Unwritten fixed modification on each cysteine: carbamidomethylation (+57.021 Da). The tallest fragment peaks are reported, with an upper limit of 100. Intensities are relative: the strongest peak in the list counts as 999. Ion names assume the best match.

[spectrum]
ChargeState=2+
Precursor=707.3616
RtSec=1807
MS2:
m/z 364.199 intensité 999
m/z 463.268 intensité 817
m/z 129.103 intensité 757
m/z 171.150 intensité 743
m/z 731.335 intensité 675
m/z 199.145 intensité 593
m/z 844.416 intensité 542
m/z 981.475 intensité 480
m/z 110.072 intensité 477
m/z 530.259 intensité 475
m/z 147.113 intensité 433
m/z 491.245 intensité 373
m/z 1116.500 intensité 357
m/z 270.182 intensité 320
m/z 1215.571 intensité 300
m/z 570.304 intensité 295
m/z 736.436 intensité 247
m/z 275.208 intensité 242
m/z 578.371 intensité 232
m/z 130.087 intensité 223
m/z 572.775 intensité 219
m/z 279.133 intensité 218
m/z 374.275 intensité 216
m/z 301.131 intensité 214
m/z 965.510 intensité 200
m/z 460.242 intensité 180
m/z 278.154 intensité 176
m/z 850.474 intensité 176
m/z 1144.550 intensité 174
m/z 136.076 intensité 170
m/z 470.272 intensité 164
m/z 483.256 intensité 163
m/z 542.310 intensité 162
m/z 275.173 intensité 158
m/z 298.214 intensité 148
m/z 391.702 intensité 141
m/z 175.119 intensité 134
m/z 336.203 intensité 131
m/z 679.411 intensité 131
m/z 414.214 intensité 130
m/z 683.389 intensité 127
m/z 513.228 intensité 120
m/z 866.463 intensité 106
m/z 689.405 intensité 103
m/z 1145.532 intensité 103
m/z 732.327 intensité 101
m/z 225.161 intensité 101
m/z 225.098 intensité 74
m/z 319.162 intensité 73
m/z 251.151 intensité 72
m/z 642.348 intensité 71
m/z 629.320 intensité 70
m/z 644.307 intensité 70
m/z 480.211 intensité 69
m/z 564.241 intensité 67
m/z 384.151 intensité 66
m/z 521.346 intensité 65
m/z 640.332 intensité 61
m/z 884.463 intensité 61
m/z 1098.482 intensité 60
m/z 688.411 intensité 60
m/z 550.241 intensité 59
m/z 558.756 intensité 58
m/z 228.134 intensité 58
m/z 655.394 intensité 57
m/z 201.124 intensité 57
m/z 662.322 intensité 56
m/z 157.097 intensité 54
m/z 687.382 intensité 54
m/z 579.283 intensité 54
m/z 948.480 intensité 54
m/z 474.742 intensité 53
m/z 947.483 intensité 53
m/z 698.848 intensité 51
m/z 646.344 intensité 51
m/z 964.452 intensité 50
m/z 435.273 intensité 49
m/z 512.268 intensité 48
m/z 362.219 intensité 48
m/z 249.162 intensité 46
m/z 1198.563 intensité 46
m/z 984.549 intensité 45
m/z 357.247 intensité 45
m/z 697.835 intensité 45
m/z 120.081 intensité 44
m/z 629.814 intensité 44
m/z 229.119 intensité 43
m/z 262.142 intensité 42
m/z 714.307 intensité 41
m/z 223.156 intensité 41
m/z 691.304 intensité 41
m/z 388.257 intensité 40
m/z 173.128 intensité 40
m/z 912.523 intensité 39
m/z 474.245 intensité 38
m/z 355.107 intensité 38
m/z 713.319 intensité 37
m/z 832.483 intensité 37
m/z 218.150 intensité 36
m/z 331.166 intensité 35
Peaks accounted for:
- 147.113: y1
- 262.142: y2
- 319.162: y3
- 530.259: y5
- 644.307: y6
- 731.335: y7
- 844.416: y8
- 981.475: y9
- 491.245: y9^2+
- 1144.550: y10
- 572.775: y10^2+
- 629.320: y11^2+
- 157.097: b2
- 270.182: b3
- 570.304: b5
- 683.389: b6
- 884.463: b8
- 130.087: y1-17
- 513.228: y5-17
- 713.319: y7-18
- 714.307: y7-17
- 964.452: y9-17
- 866.463: b8-18
- 129.103: a2
- 542.310: a5
- 655.394: a6
- 698.848: parent-17^2+
- 384.151: int. PNGD
- 414.214: int. LYH
- 110.072: immonium H
- 136.076: immonium Y
Putative peptide: GVLYHISNPNGDK (confidence 99%)
Calculated mass: 1412.7048 Da
Error: +2.7 ppm
Intensity explained: 42%

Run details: The sample analysed here came from Homo sapiens. The fragmentation method was HCD.